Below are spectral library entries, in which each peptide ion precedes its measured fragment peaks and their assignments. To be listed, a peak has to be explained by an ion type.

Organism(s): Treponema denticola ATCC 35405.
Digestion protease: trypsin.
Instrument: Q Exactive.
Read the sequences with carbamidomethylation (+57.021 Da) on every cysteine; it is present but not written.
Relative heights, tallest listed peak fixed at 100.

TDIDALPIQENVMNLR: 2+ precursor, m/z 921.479
-----
> 157.134 4 "int(AL-CO)"
> 159.076 5 "int(DA-CO)"
> 175.119 14 "y1+"
> 183.149 14 "int(LP-CO)"
> 185.128 4 "int(AL)"
> 187.071 16 "int(DA)"
> 189.087 5 "a2+"
> 199.071 3 "b2-H2O+"
> 201.123 11 "int(DI-CO)"
> 211.144 7 "int(LP)"
> 217.082 18 "b2+"
> 229.118 15 "int(DI)"
> 288.202 4 "y2+"
> 300.155 22 "int(IDA)"
> 312.155 8 "b3-H2O+"
> 330.166 9 "b3+"
> 339.203 8 "int(PIQ)"
> 344.145 8 "int(DID)"
> 385.219 3 "y3-NH3+"
> 402.248 4 "y3+"
> 415.182 6 "int(DIDA)"
> 427.178 5 "b4-H2O+"
> 445.193 10 "b4+"
> 468.245 5 "int(PIQE)"
> 488.236 6 "a5+"
> 498.218 10 "b5-H2O+"
> 516.229 14 "b5+"
> 533.286 7 "y4+"
> 582.288 5 "int(PIQEN)"
> 632.357 4 "y5+"
> 681.357 6 "int(PIQENV)"
> 746.398 11 "y6+"
> 875.439 8 "y7+"
> 986.470 4 "y8-NH3+"
> 1003.498 12 "y8+"
> 1116.581 5 "y9+"
> 1196.611 7 "y10-NH3+"
> 1213.635 100 "y10+"
> 1326.718 8 "y11+"
> 1397.756 4 "y12+"
> 1512.780 3 "y13+"
-----
Estimated probability: 99%